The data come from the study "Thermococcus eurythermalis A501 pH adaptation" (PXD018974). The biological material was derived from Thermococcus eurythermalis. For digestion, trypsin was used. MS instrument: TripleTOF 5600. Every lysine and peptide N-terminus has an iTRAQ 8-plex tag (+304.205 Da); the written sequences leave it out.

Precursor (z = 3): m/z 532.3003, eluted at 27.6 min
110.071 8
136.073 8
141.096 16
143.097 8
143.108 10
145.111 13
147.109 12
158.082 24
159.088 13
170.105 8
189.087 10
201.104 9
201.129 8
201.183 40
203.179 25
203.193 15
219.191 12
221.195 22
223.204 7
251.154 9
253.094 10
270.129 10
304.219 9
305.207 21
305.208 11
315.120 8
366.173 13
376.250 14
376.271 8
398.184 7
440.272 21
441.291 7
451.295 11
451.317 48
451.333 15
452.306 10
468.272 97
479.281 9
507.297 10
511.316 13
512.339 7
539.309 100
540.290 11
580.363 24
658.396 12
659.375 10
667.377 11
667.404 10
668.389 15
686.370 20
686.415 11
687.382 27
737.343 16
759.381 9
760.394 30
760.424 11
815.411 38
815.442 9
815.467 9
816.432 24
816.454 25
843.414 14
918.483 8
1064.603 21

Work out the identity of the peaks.
136.073 Imm-Y; 305.208 intact tag; 440.272 a1; 451.317 y1; 468.272 b1; 511.316 a2; 539.309 b2; 580.363 y2; 658.396 a3; 667.404 y3; 668.389 b3-18; 686.370 b3; 815.411 b4

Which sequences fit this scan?
* YAFELSEK - 99%

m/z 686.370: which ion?
mz=686.370; ion=b3; description=the first 3 residues (YAF), charge 1+